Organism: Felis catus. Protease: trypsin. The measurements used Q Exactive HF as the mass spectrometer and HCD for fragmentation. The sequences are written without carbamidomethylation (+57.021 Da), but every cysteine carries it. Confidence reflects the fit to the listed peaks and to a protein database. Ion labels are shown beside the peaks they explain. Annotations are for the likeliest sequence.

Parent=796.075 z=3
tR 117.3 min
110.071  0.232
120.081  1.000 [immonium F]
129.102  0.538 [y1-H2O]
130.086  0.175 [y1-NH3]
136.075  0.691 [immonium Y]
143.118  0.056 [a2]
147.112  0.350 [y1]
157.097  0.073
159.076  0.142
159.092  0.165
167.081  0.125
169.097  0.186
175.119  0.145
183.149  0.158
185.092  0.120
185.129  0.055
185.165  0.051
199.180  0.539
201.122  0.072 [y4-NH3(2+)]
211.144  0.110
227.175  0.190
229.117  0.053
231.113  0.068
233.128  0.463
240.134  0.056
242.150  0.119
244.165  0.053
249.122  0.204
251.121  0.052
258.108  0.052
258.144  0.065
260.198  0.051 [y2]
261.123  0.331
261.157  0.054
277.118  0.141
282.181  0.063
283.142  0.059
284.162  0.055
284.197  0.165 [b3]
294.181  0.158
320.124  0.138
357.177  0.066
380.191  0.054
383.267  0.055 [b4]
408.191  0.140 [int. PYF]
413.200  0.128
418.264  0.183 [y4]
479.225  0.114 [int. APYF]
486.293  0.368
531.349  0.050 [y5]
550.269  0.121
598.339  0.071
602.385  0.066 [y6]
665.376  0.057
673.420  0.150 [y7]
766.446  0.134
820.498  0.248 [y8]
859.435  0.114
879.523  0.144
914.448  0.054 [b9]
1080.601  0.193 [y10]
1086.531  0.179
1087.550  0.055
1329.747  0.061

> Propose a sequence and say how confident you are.
  IGIVGGCQEYTGAPYFAAISALK [secure, 99%]

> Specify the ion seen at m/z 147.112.
m/z 147.112 is identified as y1, representing the last residue (K), charge 1+.

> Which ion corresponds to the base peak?
The m/z 120.081 peak is immonium F, meaning the immonium ion of phenylalanine.

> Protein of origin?
ATP-dependent (S)-NAD(P)H-hydrate dehydratase (CARKD, A0ABI7WH67), residues 98 to 120.

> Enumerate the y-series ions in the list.
y1, y2, y4, y5, y6, y7, y8 and y10.